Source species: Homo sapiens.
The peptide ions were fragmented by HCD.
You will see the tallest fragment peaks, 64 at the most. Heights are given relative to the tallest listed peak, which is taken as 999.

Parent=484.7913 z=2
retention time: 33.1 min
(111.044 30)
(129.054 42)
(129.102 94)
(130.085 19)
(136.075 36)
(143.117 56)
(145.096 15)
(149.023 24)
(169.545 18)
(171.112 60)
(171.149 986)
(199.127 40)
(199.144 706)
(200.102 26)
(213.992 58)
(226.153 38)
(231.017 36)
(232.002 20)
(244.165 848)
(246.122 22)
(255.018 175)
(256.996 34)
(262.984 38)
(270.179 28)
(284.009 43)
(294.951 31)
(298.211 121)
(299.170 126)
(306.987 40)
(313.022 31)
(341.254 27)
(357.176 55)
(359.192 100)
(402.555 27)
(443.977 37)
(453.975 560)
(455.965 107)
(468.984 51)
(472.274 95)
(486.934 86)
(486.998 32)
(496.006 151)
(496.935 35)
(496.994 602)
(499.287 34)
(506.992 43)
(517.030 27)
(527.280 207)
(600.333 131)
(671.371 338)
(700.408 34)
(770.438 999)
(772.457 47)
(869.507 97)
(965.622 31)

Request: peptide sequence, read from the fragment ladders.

Taking the precursor at m/z 484.7913 with its charge of 2+, we get a neutral mass of 967.568 Da.

From a start of water plus a proton (19.018), the y ions read from the C-terminal end:
y2 244.165: +225.147 = perhaps K + P (order unknown)
y3 359.192: +115.027 = D
y4 472.274: +113.082 = L/I
y5 600.333: +128.059 = Q
y6 671.371: +71.038 = A
y7 770.438: +99.067 = V
y8 869.507: +99.069 = V
From the last y ion up to MH+: 99.07 = V

Start at 1.007 (a proton) and follow the b series from the N-terminus:
b2 199.144: +198.137 = tentatively V + V
b3 298.211: +99.067 = V

What the steps support is VVVAQLD{225.147}; they leave the rest open. L is written for L/I.

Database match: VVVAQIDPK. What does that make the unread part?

Gap 225.147 -> PK (225.148)
The peptide's calculated mass is 967.570 Da.

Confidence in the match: 99%
Fragment annotation:
y1-H2O 129.102
y1-NH3 130.085
internal-VA-CO 143.117
internal-VA 171.112
a2 171.149
b2 199.144
internal-AQ 200.102
y2-H2O 226.153
y2 244.165
internal-VVA 270.179
b3 298.211
internal-VAQ 299.170
internal-QID 357.176
y3 359.192
y4 472.274
y5 600.333
y6 671.371
y7 770.438
y8 869.507